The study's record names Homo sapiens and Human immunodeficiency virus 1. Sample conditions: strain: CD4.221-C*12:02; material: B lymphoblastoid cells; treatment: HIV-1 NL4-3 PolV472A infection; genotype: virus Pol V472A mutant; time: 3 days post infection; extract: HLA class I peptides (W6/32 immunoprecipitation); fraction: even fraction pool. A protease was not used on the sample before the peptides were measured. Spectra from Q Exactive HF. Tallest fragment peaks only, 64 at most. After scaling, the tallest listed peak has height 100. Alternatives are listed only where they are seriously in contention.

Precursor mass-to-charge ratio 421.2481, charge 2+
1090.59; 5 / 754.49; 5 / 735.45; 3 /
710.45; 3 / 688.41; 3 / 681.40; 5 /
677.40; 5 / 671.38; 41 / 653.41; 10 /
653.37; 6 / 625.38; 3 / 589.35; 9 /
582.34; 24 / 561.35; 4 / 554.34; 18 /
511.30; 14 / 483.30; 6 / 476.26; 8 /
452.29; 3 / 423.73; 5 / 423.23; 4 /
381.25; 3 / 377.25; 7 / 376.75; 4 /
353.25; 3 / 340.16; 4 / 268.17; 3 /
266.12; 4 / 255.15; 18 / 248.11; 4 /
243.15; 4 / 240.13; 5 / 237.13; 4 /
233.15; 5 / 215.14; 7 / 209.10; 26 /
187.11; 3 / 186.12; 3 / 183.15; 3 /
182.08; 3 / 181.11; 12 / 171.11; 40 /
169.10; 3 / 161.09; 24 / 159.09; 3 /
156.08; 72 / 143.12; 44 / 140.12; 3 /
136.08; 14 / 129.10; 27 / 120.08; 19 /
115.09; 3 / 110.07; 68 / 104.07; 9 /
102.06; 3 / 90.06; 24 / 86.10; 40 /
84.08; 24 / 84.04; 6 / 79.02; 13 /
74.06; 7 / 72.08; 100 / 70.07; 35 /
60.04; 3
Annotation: y(1) +A (90.06), y(2) +A (161.09), y(7) (671.38), b(2) +VA (171.11), b(3) +P (268.17), b(5) +RS (511.30), b(7) +GL (681.40), y(7)-H2O (653.37), a(2) (143.12), a(5) (483.30), a(7) (653.41), internal AP (169.10), internal PRSGLA (582.34), immonium S (60.04), immonium P (70.07), immonium V (72.08), immonium L/I (86.10)
Plausible peptides:
  VAPRSGLAA - 98%
Chemical formula: C36H64N12O11
Calculated monoisotopic mass: 840.4818 Da
Precursor error: -0.1 ppm
Matched intensity: 47%
Backbone bonds with an ion: 5 of 8
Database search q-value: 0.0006
From protein: Deoxyuridine 5'-triphosphate nucleotidohydrolase, mitochondrial (DUT, P33316)
Protein positions: 170-178
Precursor neutral mass: 840.482 Da
Apparently also in the isolation window: HAGPIIVH (2+, m/z 422.24): y(1) (156.08), b(2) (209.10), y(2) (255.15), b(3) (266.12), b(5) (476.26), b(6) (589.35), b(7) (688.41)